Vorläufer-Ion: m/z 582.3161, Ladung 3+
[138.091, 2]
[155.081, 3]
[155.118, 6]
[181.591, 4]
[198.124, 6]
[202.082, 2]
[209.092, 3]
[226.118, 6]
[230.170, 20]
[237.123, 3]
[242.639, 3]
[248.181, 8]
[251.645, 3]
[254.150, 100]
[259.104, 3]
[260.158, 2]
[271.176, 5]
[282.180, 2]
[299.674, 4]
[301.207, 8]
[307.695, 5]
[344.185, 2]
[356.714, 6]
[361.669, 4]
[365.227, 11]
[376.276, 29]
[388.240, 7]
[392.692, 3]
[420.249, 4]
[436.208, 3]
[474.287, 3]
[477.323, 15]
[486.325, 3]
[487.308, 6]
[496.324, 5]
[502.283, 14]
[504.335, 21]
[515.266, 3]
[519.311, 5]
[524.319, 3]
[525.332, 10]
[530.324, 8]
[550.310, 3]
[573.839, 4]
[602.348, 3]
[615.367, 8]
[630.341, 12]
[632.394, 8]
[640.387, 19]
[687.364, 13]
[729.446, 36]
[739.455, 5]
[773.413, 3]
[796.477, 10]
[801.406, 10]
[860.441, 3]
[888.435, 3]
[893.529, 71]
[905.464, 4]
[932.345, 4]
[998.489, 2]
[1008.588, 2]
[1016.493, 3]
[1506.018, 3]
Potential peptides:
1. [TMT6plex]-ASNQGNSQPQQK[TMT6plex], 0.99
Modified residues: a TMT 6/10/11-plex tag on the N-terminus and a TMT 6/10/11-plex tag on K12 | Molecular formula: C66[13C]8H123N21[15N]2O25 | Matched intensity: 39% | Cleavages seen: 11 of 11 | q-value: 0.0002 | Observed mass: 1743.926 Da | Residues the ladder does not order: none
Fragment matches: whole tag = 230.17 | internal GNS = 259.10 | b1 = 301.21 | y4-17(2+) = 356.71 | y4(2+) = 365.23 | y1 = 376.28 | b2 = 388.24 | a3 = 474.29 | y2-18 = 486.33 | y2-17 = 487.31 | b3 = 502.28 | y2 = 504.34 | a4 = 602.35 | y3-17 = 615.37 | b4 = 630.34 | y3 = 632.39 | b5 = 687.36 | y4 = 729.45 | a6 = 773.41 | b6 = 801.41 | a7 = 860.44 | b7 = 888.44 | b8-18 = 998.49 | b8 = 1016.49

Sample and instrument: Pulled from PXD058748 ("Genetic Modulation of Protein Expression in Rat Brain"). Sample origin: Rattus norvegicus. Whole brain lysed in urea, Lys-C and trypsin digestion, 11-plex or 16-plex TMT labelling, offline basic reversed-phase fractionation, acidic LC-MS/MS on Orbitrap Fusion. Conditions of this sample: material: whole brain. For digestion, trypsin was used. Note that the data were acquired on Orbitrap Fusion with HCD fragmentation.